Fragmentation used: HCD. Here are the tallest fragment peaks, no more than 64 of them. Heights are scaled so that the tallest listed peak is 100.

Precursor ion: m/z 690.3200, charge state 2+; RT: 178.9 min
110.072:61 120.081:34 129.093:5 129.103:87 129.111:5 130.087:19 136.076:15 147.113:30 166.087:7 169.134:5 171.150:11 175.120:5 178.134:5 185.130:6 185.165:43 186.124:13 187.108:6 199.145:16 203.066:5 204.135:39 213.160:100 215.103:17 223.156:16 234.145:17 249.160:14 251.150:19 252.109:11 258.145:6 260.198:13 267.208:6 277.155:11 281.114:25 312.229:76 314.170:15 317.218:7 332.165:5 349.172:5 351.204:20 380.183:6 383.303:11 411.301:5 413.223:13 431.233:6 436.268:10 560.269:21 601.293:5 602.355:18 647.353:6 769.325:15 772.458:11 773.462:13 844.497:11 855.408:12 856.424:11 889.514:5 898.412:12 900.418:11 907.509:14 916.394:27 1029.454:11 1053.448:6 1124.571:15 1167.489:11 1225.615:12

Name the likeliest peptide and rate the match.
LVNHFC[Carbamidomethyl]EEFGK 0.90

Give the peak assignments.
147.11 -> y1; 204.14 -> y2; 351.20 -> y3; 769.33 -> y6; 916.39 -> y7; 1053.45 -> y8; 1167.49 -> y9; 213.16 -> b2; 1029.45 -> b8; 129.10 -> y1-H2O; 130.09 -> y1-NH3; 186.12 -> y2-H2O; 187.11 -> y2-NH3; 185.17 -> a2; 110.07 -> H immonium; 120.08 -> F immonium